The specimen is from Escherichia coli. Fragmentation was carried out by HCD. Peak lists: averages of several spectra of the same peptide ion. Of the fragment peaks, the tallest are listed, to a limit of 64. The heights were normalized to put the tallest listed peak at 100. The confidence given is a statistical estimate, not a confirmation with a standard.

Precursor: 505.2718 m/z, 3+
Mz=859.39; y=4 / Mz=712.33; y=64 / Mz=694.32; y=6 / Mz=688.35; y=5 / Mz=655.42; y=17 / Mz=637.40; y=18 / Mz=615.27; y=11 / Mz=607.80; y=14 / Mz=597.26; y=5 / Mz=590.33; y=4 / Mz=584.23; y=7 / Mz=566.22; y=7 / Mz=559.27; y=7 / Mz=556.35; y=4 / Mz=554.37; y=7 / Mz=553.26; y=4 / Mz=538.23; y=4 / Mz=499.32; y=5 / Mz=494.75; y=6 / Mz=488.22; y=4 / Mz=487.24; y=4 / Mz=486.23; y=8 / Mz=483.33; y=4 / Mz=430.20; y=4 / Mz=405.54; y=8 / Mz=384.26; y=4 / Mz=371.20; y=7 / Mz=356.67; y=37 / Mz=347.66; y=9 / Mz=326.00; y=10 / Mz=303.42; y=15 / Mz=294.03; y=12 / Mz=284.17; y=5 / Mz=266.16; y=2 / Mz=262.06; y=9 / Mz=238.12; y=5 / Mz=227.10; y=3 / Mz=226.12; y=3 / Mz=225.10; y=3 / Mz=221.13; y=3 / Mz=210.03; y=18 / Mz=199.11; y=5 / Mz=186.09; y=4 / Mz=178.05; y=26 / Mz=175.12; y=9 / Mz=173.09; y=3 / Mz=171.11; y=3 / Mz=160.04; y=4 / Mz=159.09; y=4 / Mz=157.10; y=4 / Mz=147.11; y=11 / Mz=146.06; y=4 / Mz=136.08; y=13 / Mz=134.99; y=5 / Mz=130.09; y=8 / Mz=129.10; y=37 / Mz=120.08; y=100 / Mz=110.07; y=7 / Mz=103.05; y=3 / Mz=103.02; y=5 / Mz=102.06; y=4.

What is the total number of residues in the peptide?
The peptide is 14 residues long.

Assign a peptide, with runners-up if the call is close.
GVKVVATFPEDSHK
Confidence: near certain, 99%
Other possibilities: none

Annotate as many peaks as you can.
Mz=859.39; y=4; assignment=y7 / Mz=712.33; y=64; assignment=y6 / Mz=694.32; y=6; assignment=y6-H2O / Mz=688.35; y=5; assignment=none / Mz=655.42; y=17; assignment=b7 / Mz=637.40; y=18; assignment=b7-H2O / Mz=615.27; y=11; assignment=y5 / Mz=607.80; y=14; assignment=none / Mz=597.26; y=5; assignment=y5-H2O / Mz=590.33; y=4; assignment=none / Mz=584.23; y=7; assignment=none / Mz=566.22; y=7; assignment=internal PEDSH / Mz=559.27; y=7; assignment=none / Mz=556.35; y=4; assignment=none / Mz=554.37; y=7; assignment=b6 / Mz=553.26; y=4; assignment=none / Mz=538.23; y=4; assignment=none / Mz=499.32; y=5; assignment=none / Mz=494.75; y=6; assignment=none / Mz=488.22; y=4; assignment=none / Mz=487.24; y=4; assignment=y4 13C / Mz=486.23; y=8; assignment=y4 / Mz=483.33; y=4; assignment=b5 / Mz=430.20; y=4; assignment=y7^2 / Mz=405.54; y=8; assignment=none / Mz=384.26; y=4; assignment=b4 / Mz=371.20; y=7; assignment=y3 / Mz=356.67; y=37; assignment=y6^2 / Mz=347.66; y=9; assignment=y6-H2O^2 / Mz=326.00; y=10; assignment=none / Mz=303.42; y=15; assignment=none / Mz=294.03; y=12; assignment=none / Mz=284.17; y=5; assignment=y2 / Mz=266.16; y=2; assignment=y2-H2O / Mz=262.06; y=9; assignment=none / Mz=238.12; y=5; assignment=none / Mz=227.10; y=3; assignment=internal PE / Mz=226.12; y=3; assignment=none / Mz=225.10; y=3; assignment=internal SH / Mz=221.13; y=3; assignment=none / Mz=210.03; y=18; assignment=none / Mz=199.11; y=5; assignment=internal PE-CO / Mz=186.09; y=4; assignment=none / Mz=178.05; y=26; assignment=none / Mz=175.12; y=9; assignment=none / Mz=173.09; y=3; assignment=internal AT / Mz=171.11; y=3; assignment=internal VA / Mz=160.04; y=4; assignment=none / Mz=159.09; y=4; assignment=none / Mz=157.10; y=4; assignment=b2 / Mz=147.11; y=11; assignment=y1 / Mz=146.06; y=4; assignment=none / Mz=136.08; y=13; assignment=none / Mz=134.99; y=5; assignment=none / Mz=130.09; y=8; assignment=y1-NH3 / Mz=129.10; y=37; assignment=a2 / Mz=120.08; y=100; assignment=immonium F / Mz=110.07; y=7; assignment=immonium H / Mz=103.05; y=3; assignment=none / Mz=103.02; y=5; assignment=none / Mz=102.06; y=4; assignment=immonium E.

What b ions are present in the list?
b2, b4, b5, b6 and b7.

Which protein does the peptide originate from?
Molybdate-binding protein ModA (modA, P37329), residues 203 to 216.